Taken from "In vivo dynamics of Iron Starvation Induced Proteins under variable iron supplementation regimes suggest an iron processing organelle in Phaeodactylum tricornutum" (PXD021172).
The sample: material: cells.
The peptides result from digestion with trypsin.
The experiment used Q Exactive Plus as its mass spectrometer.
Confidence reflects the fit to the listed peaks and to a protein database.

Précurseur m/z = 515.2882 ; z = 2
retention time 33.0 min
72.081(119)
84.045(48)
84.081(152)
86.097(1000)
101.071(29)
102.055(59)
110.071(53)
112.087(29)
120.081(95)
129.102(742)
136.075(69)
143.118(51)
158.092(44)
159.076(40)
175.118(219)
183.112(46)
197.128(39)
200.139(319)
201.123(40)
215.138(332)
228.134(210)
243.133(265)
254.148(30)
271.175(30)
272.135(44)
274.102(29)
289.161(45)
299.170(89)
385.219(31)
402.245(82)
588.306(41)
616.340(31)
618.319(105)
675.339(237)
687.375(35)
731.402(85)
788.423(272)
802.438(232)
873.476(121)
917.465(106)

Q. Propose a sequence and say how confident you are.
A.
- [Carbamidomethyl]-VAALSELNR [85%]

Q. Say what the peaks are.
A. 175.118 y1 | 289.161 y2 | 402.245 y3 | 618.319 y5 | 731.402 y6 | 802.438 y7 | 873.476 y8 | 228.134 b2 | 299.170 b3 | 158.092 y1-NH3 | 272.135 y2-NH3 | 385.219 y3-NH3 | 129.102 a1 | 200.139 a2 | 271.175 a3 | 183.112 internal LS-H2O | 201.123 internal LS | 215.138 internal EL-CO | 243.133 internal EL | 72.081 V immonium | 84.045 E-H2O immonium | 86.097 L/I immonium | 102.055 E immonium | 112.087 R-NH3 immonium